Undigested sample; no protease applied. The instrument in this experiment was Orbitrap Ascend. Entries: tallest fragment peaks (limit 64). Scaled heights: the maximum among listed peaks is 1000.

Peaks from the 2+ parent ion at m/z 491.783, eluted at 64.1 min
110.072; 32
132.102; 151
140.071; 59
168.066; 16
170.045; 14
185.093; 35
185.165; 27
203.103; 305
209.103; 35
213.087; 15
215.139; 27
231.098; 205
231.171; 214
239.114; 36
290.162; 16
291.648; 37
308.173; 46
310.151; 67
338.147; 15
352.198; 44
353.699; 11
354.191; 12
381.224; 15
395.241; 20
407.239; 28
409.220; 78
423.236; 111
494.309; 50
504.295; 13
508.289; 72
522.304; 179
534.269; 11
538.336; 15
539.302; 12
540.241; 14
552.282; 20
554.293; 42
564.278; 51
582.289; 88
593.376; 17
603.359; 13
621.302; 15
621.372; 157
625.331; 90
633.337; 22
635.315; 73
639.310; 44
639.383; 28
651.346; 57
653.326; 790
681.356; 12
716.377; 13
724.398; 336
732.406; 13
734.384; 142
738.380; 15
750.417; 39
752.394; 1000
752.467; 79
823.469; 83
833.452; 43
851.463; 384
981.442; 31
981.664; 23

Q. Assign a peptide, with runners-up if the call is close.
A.
#1 TEITHAVVI | very strong

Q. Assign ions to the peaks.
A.
- 110.072: H immonium
- 132.102: y1
- 203.103: a2
- 209.103: int(HA)
- 213.087: b2-H2O
- 215.139: int(IT)
- 231.098: b2
- 231.171: y2
- 239.114: int(TH)
- 291.648: b5 2+
- 308.173: int(HAV)
- 310.151: int(THA)
- 352.198: int(ITH)
- 407.239: int(HAVV)
- 409.220: int(THAV)
- 423.236: int(ITHA)
- 538.336: y5
- 554.293: a5
- 564.278: b5-H2O
- 582.289: b5
- 621.372: y6-H2O
- 625.331: a6
- 635.315: b6-H2O
- 639.383: y6
- 653.326: b6
- 724.398: a7
- 734.384: b7-H2O
- 752.394: b7
- 752.467: y7
- 823.469: a8
- 833.452: b8-H2O
- 851.463: b8

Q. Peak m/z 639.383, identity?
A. The peak at m/z 639.383 is y6: the last 6 residues (THAVVI), charge 1+.

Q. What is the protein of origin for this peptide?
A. Eukaryotic translation initiation factor 3 subunit C-like protein (EIF3CL, B5ME19), residues 323 to 331; number of other genes with the same peptide: 1.

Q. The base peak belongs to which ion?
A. The ion b7 gives the peak at m/z 752.394; it corresponds to the first 7 residues (TEITHAV), charge 1+.

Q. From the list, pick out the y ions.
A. y1, y2, y5, y6 and y7.